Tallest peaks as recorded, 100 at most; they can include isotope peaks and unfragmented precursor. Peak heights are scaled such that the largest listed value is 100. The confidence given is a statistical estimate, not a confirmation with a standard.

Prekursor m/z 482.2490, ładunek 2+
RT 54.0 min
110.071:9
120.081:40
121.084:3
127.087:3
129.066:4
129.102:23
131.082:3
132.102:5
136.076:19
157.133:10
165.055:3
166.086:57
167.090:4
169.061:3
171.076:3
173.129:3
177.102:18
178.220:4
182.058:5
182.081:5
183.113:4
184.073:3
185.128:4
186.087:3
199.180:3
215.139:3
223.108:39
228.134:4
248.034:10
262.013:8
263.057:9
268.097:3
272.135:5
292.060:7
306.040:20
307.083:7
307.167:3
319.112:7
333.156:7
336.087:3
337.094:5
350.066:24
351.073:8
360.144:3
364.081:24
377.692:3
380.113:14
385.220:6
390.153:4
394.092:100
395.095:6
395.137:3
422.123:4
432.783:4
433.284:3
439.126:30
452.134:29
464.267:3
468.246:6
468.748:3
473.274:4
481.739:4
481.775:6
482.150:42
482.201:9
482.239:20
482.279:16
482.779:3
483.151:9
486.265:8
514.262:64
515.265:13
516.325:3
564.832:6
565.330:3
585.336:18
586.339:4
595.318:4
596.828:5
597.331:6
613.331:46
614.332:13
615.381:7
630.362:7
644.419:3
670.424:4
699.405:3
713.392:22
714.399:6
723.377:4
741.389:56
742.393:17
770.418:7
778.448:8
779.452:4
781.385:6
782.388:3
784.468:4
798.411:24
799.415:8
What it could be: {"RDIEVQGF": "99%"}
Mods: none
Share of listed intensity explained: 42%
Backbone bonds with an ion: 6 of 7
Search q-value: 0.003
What each peak is: imm(F) (120.081), imm(F) isotope (121.084), y1 (166.086), y1 isotope (167.090), y2 (223.108), b2 (272.135), b5 2+ (307.167), y3-H2O (333.156), b3 (385.220), a4 (486.265), b4 (514.262), b4 isotope (515.265), a5 (585.336), a5 isotope (586.339), b5-H2O (595.318), b5 (613.331), b5 isotope (614.332), a6 (713.392), a6 isotope (714.399), b6-H2O (723.377), b6 (741.389), b6 isotope (742.393), a7 (770.418), b7-NH3 (781.385), b7-NH3 isotope (782.388), b7 (798.411), b7 isotope (799.415)

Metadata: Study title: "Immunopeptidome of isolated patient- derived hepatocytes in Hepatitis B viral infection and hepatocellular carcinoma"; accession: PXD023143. Taxonomy: Homo sapiens. Keep in mind that nobody digested this sample with a protease before measuring it. The fragmentation method was HCD, and the measurements were made on Orbitrap Fusion Lumos.